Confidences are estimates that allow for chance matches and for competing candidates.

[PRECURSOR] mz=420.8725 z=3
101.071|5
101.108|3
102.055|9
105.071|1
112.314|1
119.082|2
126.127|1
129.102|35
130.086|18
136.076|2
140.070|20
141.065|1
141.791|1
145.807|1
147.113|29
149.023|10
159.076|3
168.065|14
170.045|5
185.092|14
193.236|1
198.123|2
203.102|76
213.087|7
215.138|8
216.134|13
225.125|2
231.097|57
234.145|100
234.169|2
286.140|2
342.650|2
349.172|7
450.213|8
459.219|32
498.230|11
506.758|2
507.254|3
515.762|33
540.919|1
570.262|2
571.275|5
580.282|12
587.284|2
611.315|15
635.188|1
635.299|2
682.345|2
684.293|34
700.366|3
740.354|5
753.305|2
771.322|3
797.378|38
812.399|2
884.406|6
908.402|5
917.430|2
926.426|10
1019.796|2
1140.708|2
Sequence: TELPREDAN[Deamidated]SK
How sure: 99%
Not ruled out: none
Modifications: deamidation on N9
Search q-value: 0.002
Fragment annotation:
147.113: y1
234.145: y2
349.172: y3
917.430: y8
459.219: y8++
515.762: y9++
580.282: y10++
231.097: b2
129.102: y1-H2O
130.086: y1-NH3
216.134: y2-H2O
450.213: y8-H2O++
506.758: y9-H2O++
571.275: y10-H2O++
213.087: b2-H2O
203.102: a2
498.230: internal-PRED
684.293: internal-PREDAN[Deamidated]
101.108: K immonium
102.055: E immonium

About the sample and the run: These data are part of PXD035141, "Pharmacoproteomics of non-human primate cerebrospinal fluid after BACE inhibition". Taxonomy: Macaca mulatta. Recorded for this sample: material: cerebrospinal fluid. The protease here was trypsin. The peptide ions were fragmented by HCD; the mass spectrometer was Q Exactive.